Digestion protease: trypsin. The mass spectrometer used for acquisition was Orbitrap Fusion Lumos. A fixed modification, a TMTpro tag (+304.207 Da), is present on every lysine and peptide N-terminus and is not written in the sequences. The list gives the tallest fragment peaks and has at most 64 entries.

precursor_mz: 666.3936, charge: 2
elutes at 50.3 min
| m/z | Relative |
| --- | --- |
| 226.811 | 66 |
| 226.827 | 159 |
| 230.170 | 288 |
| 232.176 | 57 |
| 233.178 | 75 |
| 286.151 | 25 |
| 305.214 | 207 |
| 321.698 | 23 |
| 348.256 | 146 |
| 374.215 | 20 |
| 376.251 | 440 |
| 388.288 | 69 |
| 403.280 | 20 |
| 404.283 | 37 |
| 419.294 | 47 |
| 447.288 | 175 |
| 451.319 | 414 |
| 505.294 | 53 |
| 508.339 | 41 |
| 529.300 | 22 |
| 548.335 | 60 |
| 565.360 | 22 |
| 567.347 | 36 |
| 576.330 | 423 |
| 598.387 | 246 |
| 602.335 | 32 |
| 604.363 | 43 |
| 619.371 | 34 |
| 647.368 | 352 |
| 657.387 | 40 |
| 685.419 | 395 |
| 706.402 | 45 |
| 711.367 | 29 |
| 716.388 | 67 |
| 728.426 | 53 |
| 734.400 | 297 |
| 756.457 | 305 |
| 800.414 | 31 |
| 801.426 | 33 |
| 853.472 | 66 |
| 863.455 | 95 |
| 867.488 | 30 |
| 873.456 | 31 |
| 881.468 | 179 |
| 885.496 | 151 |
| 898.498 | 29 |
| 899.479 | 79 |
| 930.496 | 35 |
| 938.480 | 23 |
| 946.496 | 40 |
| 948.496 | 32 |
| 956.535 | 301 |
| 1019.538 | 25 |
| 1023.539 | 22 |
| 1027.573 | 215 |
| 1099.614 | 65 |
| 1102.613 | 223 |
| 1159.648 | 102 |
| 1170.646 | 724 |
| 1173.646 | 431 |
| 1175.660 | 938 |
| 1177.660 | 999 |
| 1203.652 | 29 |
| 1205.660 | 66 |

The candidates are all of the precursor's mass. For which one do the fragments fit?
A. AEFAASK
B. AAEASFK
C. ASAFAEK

B
Counting the matched b and y ions gives 5 for A, 12 for B and 4 for C.

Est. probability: 99%
Fragment ions: y1+ 451.319 | y2+ 598.387 | y3+ 685.419 | y4+ 756.457 | y5+ 885.496 | y6+ 956.535 | b1+ 376.251 | b2+ 447.288 | b3+ 576.330 | b4+ 647.368 | b5+ 734.400 | b6+ 881.468 | y5-H2O+ 867.488 | b5-H2O+ 716.388 | b6-H2O+ 863.455 | a1+ 348.256 | a2+ 419.294 | a3+ 548.335 | a4+ 619.371 | a5+ 706.402 | a6+ 853.472 | parent-H2O++ 657.387 | cleaved tag 305.214